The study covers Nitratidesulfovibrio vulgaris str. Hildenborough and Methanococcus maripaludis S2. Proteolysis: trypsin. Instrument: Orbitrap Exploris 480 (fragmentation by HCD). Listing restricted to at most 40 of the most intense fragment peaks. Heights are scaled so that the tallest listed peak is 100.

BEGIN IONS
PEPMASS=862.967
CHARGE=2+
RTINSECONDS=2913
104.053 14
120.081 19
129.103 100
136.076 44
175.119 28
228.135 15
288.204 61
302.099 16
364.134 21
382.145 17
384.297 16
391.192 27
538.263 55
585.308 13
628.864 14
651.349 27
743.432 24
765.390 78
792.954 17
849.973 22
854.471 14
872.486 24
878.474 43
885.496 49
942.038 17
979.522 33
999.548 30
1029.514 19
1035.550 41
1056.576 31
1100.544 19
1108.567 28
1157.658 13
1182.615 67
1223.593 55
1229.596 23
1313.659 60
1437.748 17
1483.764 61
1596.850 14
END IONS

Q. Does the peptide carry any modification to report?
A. Modifications to report: none.

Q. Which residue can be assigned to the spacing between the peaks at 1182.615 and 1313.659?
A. For a gap of 131.044, the match is methionine (M), with residue mass 131.040.

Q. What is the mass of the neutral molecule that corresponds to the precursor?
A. Multiplying (m/z − 1.00728) by 2 gives a neutral mass of 1723.919 Da.

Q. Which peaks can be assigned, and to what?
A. 104.053 (imm M) | 120.081 (imm F) | 136.076 (imm Y) | 175.119 (y(1)) | 288.204 (y(2)) | 854.471 (prec-17^2) | 872.486 (y(7)) | 1035.550 (y(8)) | 1182.615 (y(9)) | 1313.659 (y(10)) | 1437.748 (b(12)) | 1483.764 (y(12)) | 1596.850 (y(13))

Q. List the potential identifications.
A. KIGLMFYELINDLR
Confidence in the match: 90%
Probable co-eluting peptide: KSSEQKDKLIVQTVNALDNLDETLNLFSER [z=4] - 391.192 (y(3)) | 538.263 (y(4)) | 651.349 (y(5)) | 765.390 (y(6)) | 878.474 (y(7)) | 979.522 (y(8)) | 1108.567 (y(9)) | 1157.658 (b(10)) | 1223.593 (y(10))